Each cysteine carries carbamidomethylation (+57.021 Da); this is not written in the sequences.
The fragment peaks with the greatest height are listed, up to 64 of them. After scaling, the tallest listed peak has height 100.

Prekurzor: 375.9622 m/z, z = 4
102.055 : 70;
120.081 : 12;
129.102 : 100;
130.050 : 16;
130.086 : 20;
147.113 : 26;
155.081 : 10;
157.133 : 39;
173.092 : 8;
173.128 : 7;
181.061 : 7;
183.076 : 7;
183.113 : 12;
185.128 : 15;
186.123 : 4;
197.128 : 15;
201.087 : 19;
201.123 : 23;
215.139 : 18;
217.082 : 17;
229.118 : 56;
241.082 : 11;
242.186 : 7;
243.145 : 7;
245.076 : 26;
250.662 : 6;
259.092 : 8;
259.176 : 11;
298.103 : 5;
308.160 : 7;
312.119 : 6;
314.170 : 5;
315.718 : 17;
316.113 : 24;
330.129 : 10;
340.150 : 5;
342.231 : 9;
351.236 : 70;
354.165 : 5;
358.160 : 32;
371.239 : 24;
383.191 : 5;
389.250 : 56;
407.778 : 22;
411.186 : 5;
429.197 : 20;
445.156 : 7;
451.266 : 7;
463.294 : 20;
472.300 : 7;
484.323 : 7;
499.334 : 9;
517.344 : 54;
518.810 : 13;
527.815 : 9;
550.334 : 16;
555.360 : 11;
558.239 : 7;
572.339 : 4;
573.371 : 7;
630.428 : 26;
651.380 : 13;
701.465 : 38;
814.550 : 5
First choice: LDEAEQ(deam)LALKGGKK
Estimated probability: 0.50
Lower-ranked matches: LDEAEQ(deam)IALKGGKK - 0.50
Precursor neutral mass: 1499.820 Da
Labelled peaks (best match): 147.113 (y1); 389.250 (y4); 517.344 (y5); 259.176 (y5^2+); 630.428 (y6); 315.718 (y6^2+); 701.465 (y7); 351.236 (y7^2+); 814.550 (y8); 407.778 (y8^2+); 472.300 (y9^2+); 572.339 (y11^2+); 229.118 (b2); 358.160 (b3); 429.197 (b4); 558.239 (b5); 129.102 (y1-H2O); 130.086 (y1-NH3); 371.239 (y4-H2O); 250.662 (y5-NH3^2+); 527.815 (y10-H2O^2+); 340.150 (b3-H2O); 411.186 (b4-H2O); 201.123 (a2); 157.133 (internal-LA-CO); 173.092 (internal-EA-CO); 183.076 (internal-EA-H2O); 185.128 (internal-LA); 186.123 (internal-KG); 201.087 (internal-EA); 217.082 (internal-DE-CO); 241.082 (internal-EQ(deam)-H2O); 242.186 (internal-LK); 243.145 (internal-KGG); 245.076 (internal-DE); 259.092 (internal-EQ(deam)); 298.103 (internal-DEA-H2O); 312.119 (internal-EAE-H2O); 314.170 (internal-Q(deam)LA); 316.113 (internal-DEA); 330.129 (internal-EAE); 445.156 (internal-DEAE); 102.055 (imm E)

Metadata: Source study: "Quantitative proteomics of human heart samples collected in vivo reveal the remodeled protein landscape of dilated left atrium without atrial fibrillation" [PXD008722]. Organism: Homo sapiens. Sample details: material: right atrium biopsy; clinical group: mitral valve regurgitation; fraction: 4. Digestion protease: trypsin. Mass spectrometer: Q Exactive. Fragmentation method: HCD.